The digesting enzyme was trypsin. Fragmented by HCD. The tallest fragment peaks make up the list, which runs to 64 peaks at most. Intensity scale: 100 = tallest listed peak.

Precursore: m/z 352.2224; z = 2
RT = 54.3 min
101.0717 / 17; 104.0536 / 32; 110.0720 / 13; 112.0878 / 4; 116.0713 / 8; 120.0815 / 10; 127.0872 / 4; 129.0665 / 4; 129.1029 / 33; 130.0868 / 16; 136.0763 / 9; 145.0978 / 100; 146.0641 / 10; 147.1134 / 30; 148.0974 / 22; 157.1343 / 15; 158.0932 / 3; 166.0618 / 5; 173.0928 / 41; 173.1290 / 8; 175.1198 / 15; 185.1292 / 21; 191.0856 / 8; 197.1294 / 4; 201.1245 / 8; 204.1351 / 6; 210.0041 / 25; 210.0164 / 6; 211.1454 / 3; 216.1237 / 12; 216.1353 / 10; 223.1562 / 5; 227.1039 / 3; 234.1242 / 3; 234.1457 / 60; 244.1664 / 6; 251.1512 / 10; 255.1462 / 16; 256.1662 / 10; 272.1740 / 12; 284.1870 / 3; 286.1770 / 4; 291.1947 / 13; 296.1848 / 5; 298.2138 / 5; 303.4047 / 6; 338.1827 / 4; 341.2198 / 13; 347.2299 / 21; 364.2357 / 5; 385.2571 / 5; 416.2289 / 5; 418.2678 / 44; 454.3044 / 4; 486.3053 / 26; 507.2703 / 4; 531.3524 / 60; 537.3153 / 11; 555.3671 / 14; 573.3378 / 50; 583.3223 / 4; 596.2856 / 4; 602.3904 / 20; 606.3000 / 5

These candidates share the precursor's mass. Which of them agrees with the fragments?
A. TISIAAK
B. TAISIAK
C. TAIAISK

C
Matches (b and y ions) = 2 for A, 6 for B and 8 for C.

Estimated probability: 99%
Interpreted peaks: [(147.1134, "y1 +K"), (234.1457, "y2 +S"), (347.2299, "y3 +I"), (418.2678, "y4 +A"), (531.3524, "y5 +I"), (602.3904, "y6 +A"), (173.0928, "b2 +TA"), (286.1770, "b3 +I"), (129.1029, "y1-H2O"), (130.0868, "y1-NH3"), (216.1353, "y2-H2O"), (201.1245, "y4-NH3 2+"), (145.0978, "a2"), (157.1343, "int(AI-CO)"), (185.1292, "int(AI)"), (256.1662, "int(AIA)"), (298.2138, "int(IAI)")]